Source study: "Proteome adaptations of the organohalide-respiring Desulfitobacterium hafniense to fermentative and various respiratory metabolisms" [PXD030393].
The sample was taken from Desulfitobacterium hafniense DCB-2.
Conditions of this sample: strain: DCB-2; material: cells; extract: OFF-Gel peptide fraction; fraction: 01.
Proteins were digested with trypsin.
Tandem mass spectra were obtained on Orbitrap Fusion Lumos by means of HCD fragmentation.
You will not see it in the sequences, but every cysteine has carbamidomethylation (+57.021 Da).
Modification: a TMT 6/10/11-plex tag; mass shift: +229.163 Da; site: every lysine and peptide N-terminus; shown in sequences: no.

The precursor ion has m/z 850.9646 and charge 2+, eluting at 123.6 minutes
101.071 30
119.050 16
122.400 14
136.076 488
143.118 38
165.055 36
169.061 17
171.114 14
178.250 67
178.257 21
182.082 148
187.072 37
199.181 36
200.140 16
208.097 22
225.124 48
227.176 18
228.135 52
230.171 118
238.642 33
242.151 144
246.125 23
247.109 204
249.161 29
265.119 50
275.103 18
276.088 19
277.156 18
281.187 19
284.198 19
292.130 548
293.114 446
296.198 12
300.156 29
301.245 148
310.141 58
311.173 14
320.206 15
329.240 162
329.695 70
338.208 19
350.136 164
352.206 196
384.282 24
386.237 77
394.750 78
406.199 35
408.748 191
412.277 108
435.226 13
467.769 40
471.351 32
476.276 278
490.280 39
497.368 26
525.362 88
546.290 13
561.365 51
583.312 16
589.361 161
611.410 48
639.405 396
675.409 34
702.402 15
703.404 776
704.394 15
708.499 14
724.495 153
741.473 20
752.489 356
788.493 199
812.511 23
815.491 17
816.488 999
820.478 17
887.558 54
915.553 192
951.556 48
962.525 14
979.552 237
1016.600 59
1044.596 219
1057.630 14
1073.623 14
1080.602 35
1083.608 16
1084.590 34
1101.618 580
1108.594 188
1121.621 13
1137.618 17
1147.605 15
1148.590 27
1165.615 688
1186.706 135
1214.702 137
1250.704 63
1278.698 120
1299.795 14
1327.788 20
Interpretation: VM[Oxidation]INIYEGLLQY, 99%
Molecular formula: C76[13C]4H126N15[15N]O22S
Monoisotopic mass: 1699.9058 Da
Bonds covered: 11 of 11
Protein match: 4-phytase (Dhaf_0453, B8G1Z7)
Annotated peaks: imm(Q) 101.071, imm(Y) 136.076, int GL-CO 143.118, int EG-H2O 169.061, int GL 171.114, y1 182.082, int EG 187.072, int LL-CO 199.181, int IN-CO 200.140, int LL 227.176, int IN 228.135, whole tag 230.171, int LQ 242.151, int IY-CO 249.161, int IY 277.156, int GLL 284.198, y2-H2O 292.130, y2-NH3 293.114, int EGL 300.156, a1 301.245, y2 310.141, b1 329.240, int YEG 350.136, y3-NH3 406.199, b2-CH4SO 412.277, b2 476.276, b3-CH4SO 525.362, a3 561.365, b3 589.361, b4-CH4SO 639.405, a4 675.409, b4 703.404, b5-CH4SO 752.489, a5 788.493, b5 816.488, b6-CH4SO 915.553, a6 951.556, b6-NH3 962.525, b6 979.552, b7-CH4SO 1044.596, a7 1080.602, b8-CH4SO 1101.618, b7 1108.594, a8 1137.618, b8-H2O 1147.605, b8-NH3 1148.590, b8 1165.615, b9-CH4SO 1214.702, a9 1250.704, b9 1278.698, b10-CH4SO 1327.788